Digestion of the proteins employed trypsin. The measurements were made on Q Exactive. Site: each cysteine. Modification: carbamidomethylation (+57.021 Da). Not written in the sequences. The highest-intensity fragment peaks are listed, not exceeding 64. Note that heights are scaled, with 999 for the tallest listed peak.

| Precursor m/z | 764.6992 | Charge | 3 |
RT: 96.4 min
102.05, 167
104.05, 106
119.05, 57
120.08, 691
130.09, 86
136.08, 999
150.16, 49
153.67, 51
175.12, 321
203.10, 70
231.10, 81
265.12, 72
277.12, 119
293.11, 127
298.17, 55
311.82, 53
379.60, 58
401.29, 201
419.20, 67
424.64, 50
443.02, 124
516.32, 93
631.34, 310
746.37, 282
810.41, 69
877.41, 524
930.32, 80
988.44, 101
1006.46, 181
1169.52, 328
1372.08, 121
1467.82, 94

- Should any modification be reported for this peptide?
  None.

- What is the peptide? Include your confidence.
  TTIGDFVFEIYEMDDDLIR (99%)

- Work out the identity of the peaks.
  102.05: imm. E; 104.05: imm. M; 120.08: imm. F; 136.08: imm. Y; 175.12: y1; 203.10: b2; 265.12: int(YE-CO); 277.12: int(FE); 293.11: int(YE); 298.17: b3-H2O; 401.29: y3; 419.20: int(GDFV); 516.32: y4; 631.34: y5; 746.37: y6; 877.41: y7; 988.44: y8-H2O; 1006.46: y8; 1169.52: y9

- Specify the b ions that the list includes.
  b2.

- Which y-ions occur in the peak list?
  y1, y3, y4, y5, y6, y7, y8 and y9.

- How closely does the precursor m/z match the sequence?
  Taking 764.6962 as the calculated m/z, the error equals +3.9 ppm.